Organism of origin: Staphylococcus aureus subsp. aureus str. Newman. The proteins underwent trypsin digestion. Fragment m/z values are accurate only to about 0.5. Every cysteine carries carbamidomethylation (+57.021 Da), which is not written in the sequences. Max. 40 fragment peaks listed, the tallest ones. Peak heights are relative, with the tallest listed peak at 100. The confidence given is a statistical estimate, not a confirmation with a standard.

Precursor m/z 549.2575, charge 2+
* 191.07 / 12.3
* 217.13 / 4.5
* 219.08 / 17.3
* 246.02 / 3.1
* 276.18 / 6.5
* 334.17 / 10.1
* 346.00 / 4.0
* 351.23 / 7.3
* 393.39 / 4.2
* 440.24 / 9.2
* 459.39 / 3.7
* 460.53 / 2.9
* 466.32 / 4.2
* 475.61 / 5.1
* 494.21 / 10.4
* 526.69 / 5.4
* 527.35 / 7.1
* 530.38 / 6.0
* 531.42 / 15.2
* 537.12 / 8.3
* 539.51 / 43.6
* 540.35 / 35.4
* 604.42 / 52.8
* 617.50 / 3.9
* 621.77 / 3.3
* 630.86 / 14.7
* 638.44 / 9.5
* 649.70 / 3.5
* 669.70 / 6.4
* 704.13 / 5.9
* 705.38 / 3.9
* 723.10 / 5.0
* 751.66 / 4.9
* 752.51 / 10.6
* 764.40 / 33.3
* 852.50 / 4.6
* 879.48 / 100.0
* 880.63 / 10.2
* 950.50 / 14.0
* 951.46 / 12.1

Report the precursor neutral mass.
1096.500 Da [(m/z − 1.00728) × 2].

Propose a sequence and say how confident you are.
{"FADCPNFVK": "very high, 99%"}

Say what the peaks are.
879.48 y7, 604.42 y5, 764.40 y6, 219.08 b2, 950.50 y8, 191.07 a2, 951.46 b8, 494.21 b4, 880.63 y7 13C, 334.17 b3, 440.24 y7++, 852.50 b7, 393.39 y3, 466.32 a4

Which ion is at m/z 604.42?
The ion observed at m/z 604.42 is y5. It represents the last 5 residues (PNFVK), charge 1+.

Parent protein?
Primosomal protein DnaI (dnaI, A0A0H3K8Y4), residues 69 to 77.

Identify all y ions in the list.
y3, y5, y6, y7 and y8.

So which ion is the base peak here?
The ion observed at m/z 879.48 is y7. It represents the last 7 residues (DCPNFVK), charge 1+.